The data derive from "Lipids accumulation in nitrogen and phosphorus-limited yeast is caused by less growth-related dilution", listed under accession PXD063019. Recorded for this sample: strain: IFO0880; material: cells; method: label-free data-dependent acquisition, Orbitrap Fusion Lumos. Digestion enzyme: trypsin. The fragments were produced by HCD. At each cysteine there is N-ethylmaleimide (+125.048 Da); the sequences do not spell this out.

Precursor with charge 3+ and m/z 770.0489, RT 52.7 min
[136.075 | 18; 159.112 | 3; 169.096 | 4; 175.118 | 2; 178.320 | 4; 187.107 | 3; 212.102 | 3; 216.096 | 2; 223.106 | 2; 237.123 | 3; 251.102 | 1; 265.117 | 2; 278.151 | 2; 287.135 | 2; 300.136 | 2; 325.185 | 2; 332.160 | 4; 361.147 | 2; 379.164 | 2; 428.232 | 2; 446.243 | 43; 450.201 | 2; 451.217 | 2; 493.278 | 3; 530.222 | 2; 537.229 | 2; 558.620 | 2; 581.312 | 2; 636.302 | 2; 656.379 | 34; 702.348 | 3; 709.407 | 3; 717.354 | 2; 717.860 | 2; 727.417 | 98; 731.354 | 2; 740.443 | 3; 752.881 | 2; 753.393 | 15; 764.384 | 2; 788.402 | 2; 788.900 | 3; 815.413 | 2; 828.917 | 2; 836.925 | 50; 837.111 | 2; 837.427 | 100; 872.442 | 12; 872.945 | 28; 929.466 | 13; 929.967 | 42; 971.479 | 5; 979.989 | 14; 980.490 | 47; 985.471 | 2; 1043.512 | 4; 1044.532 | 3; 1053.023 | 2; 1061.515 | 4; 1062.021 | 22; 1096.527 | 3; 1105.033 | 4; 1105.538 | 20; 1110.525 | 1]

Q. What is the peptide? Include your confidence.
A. VSYTNAPAAAYRPTYSFTTAR
Confidence: 99%

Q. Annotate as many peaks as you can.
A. 136.075 -> imm(Y), 159.112 -> a2, 169.096 -> b2-H2O, 175.118 -> y1, 187.107 -> b2, 287.135 -> TNA internal, 332.160 -> b3-H2O, 450.201 -> YTNA internal, 451.217 -> b4, 636.302 -> b6, 717.354 -> y12++, 717.860 -> y12++ iso1, 752.881 -> y13++, 764.384 -> parent-NH3+++, 788.402 -> y14++, 788.900 -> y14++ iso1, 836.925 -> y15++, 872.442 -> y16++, 929.466 -> y17++, 971.479 -> y18-NH3++, 979.989 -> y18++, 1043.512 -> y9, 1061.515 -> y19++, 1096.527 -> y20-NH3++, 1105.033 -> y20++

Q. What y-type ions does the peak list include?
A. y1, y9, y12, y13, y14, y15, y16, y17, y18, y19 and y20.